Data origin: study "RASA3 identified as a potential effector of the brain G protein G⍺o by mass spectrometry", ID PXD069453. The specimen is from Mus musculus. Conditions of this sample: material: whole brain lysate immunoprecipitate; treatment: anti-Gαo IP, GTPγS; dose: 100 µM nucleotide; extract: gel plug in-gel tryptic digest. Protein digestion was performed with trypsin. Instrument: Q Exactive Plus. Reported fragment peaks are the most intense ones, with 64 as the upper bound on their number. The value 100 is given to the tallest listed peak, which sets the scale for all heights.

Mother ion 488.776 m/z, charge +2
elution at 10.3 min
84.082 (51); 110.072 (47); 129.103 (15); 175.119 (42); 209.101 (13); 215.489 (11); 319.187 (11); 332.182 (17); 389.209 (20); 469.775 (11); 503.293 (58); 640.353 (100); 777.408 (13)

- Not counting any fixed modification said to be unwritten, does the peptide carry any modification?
  No.

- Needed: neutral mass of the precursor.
  Take the m/z, subtract 1.00728, multiply what remains by 2, and you get 975.537 Da.

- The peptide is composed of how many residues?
  8 amino acid residues.

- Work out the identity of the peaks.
  175.12: y(1) +R
503.29: y(4) +SQL
640.35: y(5) +H
777.41: y(6) +H
389.21: y(6)++
319.19: b(3)-H2O
209.10: int AH
84.08: imm K-NH3
110.07: imm H

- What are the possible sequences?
  KAHHSQLR
Confidence: 99%